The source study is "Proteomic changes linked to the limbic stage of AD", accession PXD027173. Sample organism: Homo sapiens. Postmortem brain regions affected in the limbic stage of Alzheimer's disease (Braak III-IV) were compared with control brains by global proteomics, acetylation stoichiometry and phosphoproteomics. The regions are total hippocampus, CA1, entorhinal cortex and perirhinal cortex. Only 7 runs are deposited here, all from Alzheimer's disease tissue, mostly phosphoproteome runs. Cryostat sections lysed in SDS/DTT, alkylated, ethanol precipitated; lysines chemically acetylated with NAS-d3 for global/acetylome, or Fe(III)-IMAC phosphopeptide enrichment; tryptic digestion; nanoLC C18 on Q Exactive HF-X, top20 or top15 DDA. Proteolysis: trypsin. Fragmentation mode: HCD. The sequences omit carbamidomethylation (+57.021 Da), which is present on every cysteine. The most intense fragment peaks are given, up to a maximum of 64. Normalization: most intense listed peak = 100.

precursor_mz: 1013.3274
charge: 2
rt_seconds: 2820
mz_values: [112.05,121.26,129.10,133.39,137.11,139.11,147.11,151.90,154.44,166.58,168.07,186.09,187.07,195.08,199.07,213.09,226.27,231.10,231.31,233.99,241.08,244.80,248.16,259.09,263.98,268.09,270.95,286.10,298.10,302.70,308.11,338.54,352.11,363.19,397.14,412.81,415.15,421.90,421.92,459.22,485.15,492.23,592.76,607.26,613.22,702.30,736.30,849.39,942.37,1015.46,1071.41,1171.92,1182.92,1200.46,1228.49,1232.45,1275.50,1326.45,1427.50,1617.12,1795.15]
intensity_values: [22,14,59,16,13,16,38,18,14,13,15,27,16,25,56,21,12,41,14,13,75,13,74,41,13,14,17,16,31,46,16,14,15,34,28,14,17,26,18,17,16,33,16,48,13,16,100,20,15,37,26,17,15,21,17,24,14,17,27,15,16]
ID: ES(+79.97)SES(+79.97)TNT(+79.97)TIEDEDTK (outside chance) / ESS(+79.97)ES(+79.97)TNT(+79.97)TIEDEDTK (outside chance) / ES(+79.97)SES(+79.97)T(+79.97)NTTIEDEDTK (outside chance) / ES(+79.97)SEST(+79.97)NT(+79.97)TIEDEDTK (outside chance)
Positional isomers that this scan does not fully resolve.
Precursor neutral mass: 2024.640 Da
Matched peaks for the leading candidate: y1-H2O (129.10), y1 (147.11), b2-H3PO4 (199.07), y2 (248.16), b3-H3PO4 (286.10), y3 (363.19), b4-H3PO4 (415.15), y4 (492.23), y5 (607.26), y6 (736.30), y7 (849.39)